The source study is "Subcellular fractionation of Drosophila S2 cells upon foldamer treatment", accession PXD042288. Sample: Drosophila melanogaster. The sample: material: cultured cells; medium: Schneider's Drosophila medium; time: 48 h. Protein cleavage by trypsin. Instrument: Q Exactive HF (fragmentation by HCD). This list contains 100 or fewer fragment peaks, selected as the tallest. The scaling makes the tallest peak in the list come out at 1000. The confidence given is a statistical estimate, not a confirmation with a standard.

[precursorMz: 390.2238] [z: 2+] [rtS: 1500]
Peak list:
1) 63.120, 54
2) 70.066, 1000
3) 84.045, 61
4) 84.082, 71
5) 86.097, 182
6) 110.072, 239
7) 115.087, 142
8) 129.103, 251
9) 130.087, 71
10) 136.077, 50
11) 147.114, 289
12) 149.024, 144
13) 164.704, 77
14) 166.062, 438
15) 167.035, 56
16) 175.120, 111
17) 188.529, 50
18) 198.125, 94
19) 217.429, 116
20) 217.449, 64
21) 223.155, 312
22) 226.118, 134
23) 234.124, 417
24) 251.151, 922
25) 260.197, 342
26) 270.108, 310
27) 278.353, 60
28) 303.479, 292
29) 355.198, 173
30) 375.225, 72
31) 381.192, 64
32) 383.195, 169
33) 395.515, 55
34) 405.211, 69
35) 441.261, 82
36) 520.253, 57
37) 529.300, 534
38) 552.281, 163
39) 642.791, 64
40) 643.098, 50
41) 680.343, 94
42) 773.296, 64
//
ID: LHPGDLK
P(correct): 95%
PTMs: none
Formula: C35H58N10O10
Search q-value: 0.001
Protein match: Tyrosine--tRNA ligase (TyrRS, Q9VV60)
Organism: Drosophila melanogaster
Neutral mass: 778.433 Da
Ion assignments:
147.114 → y_1
260.197 → y_2
375.225 → y_3
529.300 → y_5
251.151 → b_2
520.253 → b_5
129.103 → y_1-H2O
130.087 → y_1-NH3
223.155 → a_2
270.108 → int PGD
383.195 → int PGDL
70.066 → imm(P)
84.082 → imm(K-NH3)
86.097 → imm(L/I)
110.072 → imm(H)